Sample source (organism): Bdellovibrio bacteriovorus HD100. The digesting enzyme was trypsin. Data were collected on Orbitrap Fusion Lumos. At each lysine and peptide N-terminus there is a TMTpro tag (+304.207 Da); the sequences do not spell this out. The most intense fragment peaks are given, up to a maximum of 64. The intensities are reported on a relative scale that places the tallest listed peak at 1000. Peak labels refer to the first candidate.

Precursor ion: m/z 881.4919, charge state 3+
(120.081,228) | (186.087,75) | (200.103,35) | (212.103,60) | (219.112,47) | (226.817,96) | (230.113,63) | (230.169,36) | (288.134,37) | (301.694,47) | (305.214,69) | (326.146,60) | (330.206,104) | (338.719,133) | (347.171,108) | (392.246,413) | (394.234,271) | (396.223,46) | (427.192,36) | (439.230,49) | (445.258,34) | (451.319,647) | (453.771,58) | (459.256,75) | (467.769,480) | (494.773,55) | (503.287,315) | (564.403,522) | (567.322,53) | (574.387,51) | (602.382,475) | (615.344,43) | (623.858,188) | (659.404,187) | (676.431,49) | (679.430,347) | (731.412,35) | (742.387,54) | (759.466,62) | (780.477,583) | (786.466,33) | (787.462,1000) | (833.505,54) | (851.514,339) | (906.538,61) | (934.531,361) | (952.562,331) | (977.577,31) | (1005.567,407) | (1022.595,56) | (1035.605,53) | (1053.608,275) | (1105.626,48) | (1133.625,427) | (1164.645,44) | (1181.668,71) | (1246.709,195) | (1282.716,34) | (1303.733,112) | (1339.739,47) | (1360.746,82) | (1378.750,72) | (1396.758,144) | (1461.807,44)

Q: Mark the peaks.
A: 787.462 (b5); 451.319 (y1); 780.477 (y4); 564.403 (y2); 602.382 (b3); 1133.625 (b8); 392.246 (b1); 1005.567 (b7); 934.531 (b6); 679.430 (y3); 851.514 (y5); 952.562 (y6); 1053.608 (y7); 120.081 (Imm-F); 1246.709 (b9); 659.404 (b4); 1396.758 (y11); 1303.733 (b10); 347.171 (internal QFA); 1360.746 (b11); 186.087 (internal GQ); 1378.750 (y11-H2O); 1181.668 (y8); 305.214 (whole tag); 230.113 (internal TQ); 759.466 (a5); 906.538 (a6); 212.103 (internal TQ-H2O); 833.505 (y5-H2O); 1035.605 (y7-H2O); 574.387 (a3); 1105.626 (a8); 1339.739 (y10); 219.112 (internal FA); 396.223 (internal PLGQ); 1461.807 (b12); 1164.645 (y8-NH3); 200.103 (internal AQ); 1282.716 (y9); 977.577 (a7)

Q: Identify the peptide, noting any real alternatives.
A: SPLGQFAQLGGTQTTATDLK (prob. 99%)

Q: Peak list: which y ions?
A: y1, y2, y3, y4, y5, y6, y7, y8, y9, y10 and y11.

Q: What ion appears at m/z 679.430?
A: mz=679.430; ion=y3; description=the last 3 residues (DLK), charge 1+

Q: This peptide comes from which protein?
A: Uncharacterized protein (Bd1797, Q6MM47), residues 77 to 96.

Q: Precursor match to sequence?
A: By calculation the m/z is 881.4930, which means an error of -1.3 ppm.